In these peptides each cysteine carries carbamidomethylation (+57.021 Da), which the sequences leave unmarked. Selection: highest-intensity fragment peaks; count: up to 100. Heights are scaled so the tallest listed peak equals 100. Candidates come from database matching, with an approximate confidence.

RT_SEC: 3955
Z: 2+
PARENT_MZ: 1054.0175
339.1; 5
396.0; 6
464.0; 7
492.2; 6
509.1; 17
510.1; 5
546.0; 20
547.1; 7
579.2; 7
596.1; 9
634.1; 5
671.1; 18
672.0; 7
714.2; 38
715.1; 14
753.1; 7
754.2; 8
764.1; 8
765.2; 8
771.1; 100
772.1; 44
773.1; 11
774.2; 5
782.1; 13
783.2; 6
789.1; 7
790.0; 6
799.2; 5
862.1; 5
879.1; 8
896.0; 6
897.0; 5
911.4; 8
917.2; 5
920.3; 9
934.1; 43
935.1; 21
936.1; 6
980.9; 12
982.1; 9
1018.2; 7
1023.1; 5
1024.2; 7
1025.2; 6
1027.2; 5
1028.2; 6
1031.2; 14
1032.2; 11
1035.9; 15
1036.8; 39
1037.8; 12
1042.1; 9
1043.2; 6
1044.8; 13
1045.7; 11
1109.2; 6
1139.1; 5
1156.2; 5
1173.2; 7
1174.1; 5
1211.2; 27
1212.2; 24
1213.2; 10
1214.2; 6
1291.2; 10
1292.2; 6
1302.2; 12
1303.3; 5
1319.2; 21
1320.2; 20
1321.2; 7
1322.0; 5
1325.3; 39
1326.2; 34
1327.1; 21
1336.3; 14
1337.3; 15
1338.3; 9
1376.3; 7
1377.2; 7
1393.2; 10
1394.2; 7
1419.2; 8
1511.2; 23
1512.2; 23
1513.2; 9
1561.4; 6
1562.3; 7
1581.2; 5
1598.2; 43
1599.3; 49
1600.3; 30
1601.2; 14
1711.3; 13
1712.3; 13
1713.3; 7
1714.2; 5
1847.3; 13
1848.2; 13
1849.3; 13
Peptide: GPLQISWNYNYGPAGNDIK
Reliability: high
Alternatives: n/a
Modified residues: none; Calculated monoisotopic mass: 2106.0171 Da; Precursor mass error: +1.6 ppm; Share of listed intensity explained: 55%; Cleavages seen: 10 of 18; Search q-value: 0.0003; Order not shown by the fragments: G1-L3, Y9-N10, P13-A14, G15-K19
What each peak is:
y5	546.0
y7	714.2
y8	771.1
y9	934.1
y11	1211.2
y12	1325.3
y13	1511.2
y16++	920.3
b4	396.0
b5	509.1
b6	596.1
b7	782.1
b10	1173.2
b11	1336.3
b12	1393.2
b14	1561.4
y8-H2O	753.1
y9-NH3	917.2
b5-NH3	492.2
b6-NH3	579.2
b7-H2O	764.1
b7-NH3	765.2
b8-NH3	879.1
b9-NH3	1042.1
b10-NH3	1156.2
b11-NH3	1319.2
b12-NH3	1376.3
a7 or y8-NH3	754.2
y10-NH3 or a9	1031.2
parent-H2O++	1044.8
b5 13C	510.1
y5 13C	547.1
y7 13C	715.1
y8 13C	772.1
b7 13C	783.2
y9 13C	935.1
b9-NH3 13C	1043.2
b10 13C	1174.1
y11 13C	1212.2
b11-NH3 13C	1320.2
y12 13C	1326.2
b12-NH3 13C	1377.2
b12 13C	1394.2
y13 13C	1512.2
b14 13C	1562.3

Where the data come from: The proteins had been digested by trypsin. The data were collected using CID fragmentation. The fragment scans are low resolution (about ±0.5 m/z).